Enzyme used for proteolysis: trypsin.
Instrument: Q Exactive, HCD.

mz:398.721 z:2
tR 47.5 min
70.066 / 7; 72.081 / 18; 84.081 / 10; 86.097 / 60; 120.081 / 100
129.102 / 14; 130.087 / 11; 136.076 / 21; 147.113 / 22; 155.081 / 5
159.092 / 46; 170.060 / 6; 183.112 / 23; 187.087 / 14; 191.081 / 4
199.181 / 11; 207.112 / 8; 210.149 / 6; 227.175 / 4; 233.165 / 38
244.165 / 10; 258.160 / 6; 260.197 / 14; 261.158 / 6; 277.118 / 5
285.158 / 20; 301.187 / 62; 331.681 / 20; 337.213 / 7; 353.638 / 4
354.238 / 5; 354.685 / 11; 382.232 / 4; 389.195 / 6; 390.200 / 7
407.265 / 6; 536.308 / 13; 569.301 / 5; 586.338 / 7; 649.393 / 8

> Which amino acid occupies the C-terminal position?
Lysine (K).

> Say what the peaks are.
147.113,y1
244.165,y2
301.187,y3
586.338,y5
129.102,y1-H2O
130.087,y1-NH3
569.301,y5-NH3
285.158,y5-NH3^2+
183.112,a2
390.200,p-NH3^2+
70.066,imm(P)
72.081,imm(V)
84.081,imm(K-NH3)
159.092,imm(W)

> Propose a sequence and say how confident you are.
(pyro)-QVWVGPK
How sure: 95%

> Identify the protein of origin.
Bifunctional glutamate/proline--tRNA ligase (PSYICH_LOCUS12295, A0A9P0GDY6), residues 550 to 556.

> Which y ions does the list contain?
y1, y2, y3 and y5.